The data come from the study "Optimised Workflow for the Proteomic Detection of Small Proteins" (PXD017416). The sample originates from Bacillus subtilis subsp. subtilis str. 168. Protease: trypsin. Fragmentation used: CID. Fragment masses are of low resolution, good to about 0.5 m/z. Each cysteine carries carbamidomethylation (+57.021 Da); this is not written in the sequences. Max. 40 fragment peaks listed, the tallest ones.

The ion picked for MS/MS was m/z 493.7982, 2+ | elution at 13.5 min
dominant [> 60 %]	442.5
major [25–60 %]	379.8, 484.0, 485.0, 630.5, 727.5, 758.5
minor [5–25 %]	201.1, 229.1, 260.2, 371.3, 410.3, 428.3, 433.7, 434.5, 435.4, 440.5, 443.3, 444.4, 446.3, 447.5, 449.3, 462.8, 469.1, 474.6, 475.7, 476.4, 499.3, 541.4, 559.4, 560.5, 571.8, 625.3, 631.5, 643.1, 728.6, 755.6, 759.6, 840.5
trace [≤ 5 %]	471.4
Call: VEKAIGEIK (confident, 99%)
Modified residues: none
Molecular formula: C44H79N11O14
Precursor mass error: +1.1 ppm
Matched intensity: 54%
Bonds covered: 7 of 8
Protein: Large ribosomal subunit protein uL1 (rplA, Q06797)
Specificity: one end was not made by the enzyme
Order taken from the database: G6-E7
Peak identities: 201.1 a2, 229.1 b2, 260.2 y2, 371.3 y3-H2O, 379.8 y7++, 410.3 b4-H2O, 428.3 b4, 435.4 y8-H2O++, 444.4 y8++, 446.3 y4, 541.4 b5, 559.4 y5, 560.5 y5 13C, 630.5 y6, 631.5 y6 13C, 727.5 b7, 728.6 b7 13C, 758.5 y7, 759.6 y7 13C, 840.5 b8